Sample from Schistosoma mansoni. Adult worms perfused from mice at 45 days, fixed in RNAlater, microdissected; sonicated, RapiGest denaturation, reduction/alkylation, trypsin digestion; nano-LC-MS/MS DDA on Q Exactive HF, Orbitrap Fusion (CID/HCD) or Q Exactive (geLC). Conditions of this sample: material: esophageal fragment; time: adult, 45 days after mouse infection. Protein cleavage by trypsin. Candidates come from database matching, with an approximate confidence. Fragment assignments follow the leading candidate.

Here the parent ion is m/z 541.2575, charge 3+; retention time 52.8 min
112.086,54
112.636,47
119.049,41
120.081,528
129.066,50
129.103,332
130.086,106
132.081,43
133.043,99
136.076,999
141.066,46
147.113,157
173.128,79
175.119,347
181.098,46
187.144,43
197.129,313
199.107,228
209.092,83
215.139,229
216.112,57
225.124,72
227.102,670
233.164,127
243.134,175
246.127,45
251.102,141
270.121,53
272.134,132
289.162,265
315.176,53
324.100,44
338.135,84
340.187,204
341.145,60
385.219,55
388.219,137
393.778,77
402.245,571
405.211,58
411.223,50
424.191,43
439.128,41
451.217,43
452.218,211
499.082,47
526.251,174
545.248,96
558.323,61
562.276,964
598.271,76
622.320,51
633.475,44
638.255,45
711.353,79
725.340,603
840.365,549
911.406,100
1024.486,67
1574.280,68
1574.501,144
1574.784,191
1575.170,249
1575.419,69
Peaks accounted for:
ion	m/z
y1	175.119
y2	289.162
y3	402.245
y4	562.276
y5	725.340
y6	840.365
y7	911.406
y8	1024.486
b2	243.134
b5	598.271
b6	711.353
y2-NH3	272.134
y3-NH3	385.219
y4-NH3	545.248
b2-H2O	225.124
b4-H2O	451.217
a2	215.139
internal EP-CO	199.107
internal EP-H2O	209.092
internal EP	227.102
internal YC[Carbamidomethyl]	324.100
internal LEP	340.187
internal PELA	411.223
internal DYC[Carbamidomethyl]	439.128
internal PELAD	526.251
R-NH3 immonium	112.086
C(cam) immonium	133.043
Y immonium	136.076
Best match: ELEPELADYC[Carbamidomethyl]INR (99%)
Modifications: carbamidomethylation on C10 | Theoretical neutral mass: 1620.7454 Da | Precursor mass error: +3.3 ppm | Bond coverage: 9 of 12 | From protein: Putative alpha-actinin (A0A3Q0KE94) | Residues: 857-869 | Protein's organism: Schistosoma mansoni | Order taken from the database: E1-L2, E3-E5